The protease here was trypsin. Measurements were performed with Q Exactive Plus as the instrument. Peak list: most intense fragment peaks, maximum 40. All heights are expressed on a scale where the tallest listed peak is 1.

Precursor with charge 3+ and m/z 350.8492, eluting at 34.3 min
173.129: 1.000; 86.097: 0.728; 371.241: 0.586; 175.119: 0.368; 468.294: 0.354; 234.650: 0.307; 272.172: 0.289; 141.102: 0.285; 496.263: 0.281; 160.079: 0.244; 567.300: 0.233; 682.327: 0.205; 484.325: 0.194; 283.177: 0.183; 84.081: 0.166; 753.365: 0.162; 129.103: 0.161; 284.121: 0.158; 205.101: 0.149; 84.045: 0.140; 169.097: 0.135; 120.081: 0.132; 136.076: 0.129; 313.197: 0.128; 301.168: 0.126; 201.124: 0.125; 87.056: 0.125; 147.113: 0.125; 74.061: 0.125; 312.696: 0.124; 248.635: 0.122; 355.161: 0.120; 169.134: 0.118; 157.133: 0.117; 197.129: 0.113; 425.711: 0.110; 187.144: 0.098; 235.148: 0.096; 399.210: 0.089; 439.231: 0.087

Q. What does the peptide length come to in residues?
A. Its length is 10 residues.

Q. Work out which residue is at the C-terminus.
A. Arginine, written R.

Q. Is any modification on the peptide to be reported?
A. Nope.

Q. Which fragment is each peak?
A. y1 +R (175.12), y3 +SH (399.21), y4 +P (496.26), y4(2+) (248.64), y5 +A (567.30), y6 +D (682.33), y7 +A (753.37), y8(2+) +P (425.71), b2 +SL (201.12), a2 (173.13), int(PA-28) (141.10), int(PA) (169.10), int(PADA) (355.16), Imm-L/I (86.10)

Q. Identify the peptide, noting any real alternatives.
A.
  SLPADAPSHR: firm, 99%

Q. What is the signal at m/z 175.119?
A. The ion at m/z 175.119 is y1, corresponding to the last residue (R), charge 1+.

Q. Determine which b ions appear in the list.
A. b2.

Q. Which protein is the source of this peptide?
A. Pentatricopeptide repeat-containing protein At1g10270 (GRP23, Q9SY69), residues 466 to 475 (not unique: other genes encoding it, 3).